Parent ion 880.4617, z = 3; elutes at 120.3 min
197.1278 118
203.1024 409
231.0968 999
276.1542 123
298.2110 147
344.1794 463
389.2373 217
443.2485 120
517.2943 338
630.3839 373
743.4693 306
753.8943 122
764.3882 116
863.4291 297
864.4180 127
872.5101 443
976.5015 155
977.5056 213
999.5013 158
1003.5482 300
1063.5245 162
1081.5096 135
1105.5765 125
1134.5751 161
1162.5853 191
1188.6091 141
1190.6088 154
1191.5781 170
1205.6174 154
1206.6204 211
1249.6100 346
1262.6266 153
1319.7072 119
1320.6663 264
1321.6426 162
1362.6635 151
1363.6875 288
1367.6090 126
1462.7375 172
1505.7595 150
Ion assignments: y2 +EK (276.1542); y3 +I (389.2373); y4 +Q (517.2943); y5 +I (630.3839); y6 +I (743.4693); y7 +E (872.5101); y8 +M (1003.5482); y9 +M (1134.5751); y10 +D (1249.6100); y11 +A (1320.6663); b2 +TE (231.0968); b3 +I (344.1794); b4 +V (443.2485); b10 (1105.5765); b11 +T (1206.6204); b12 +I (1319.7072); b14 +AD (1505.7595); b11-H2O (1188.6091); a2 (203.1024)
Shortlist:
* TEIVSLPHDITIADMMEIIQIEK: 0.99
Mods: none; Formula: C116H195N27O38S2; Calculated monoisotopic mass: 2638.3598 Da; Precursor mass error: +1.3 ppm; Cleavages seen: 15 of 22; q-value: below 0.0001; Source protein: Transporter or sensor (BATR1942_02405, A0ABM5LUU9); Location: 224-246; Taxon: Bacillus atrophaeus; Order not shown by the fragments: T1-E2, S5-I10, E22-K23

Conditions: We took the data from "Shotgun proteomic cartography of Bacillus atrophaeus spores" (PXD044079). The material is from Bacillus atrophaeus ATCC 9372. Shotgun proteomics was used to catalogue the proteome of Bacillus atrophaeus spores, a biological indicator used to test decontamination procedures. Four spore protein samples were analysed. The sample: strain: ATCC 9372; material: spores; extract: SDS-PAGE single band, trypsin digest. Protease for the digest: trypsin. Instrument: Q Exactive HF.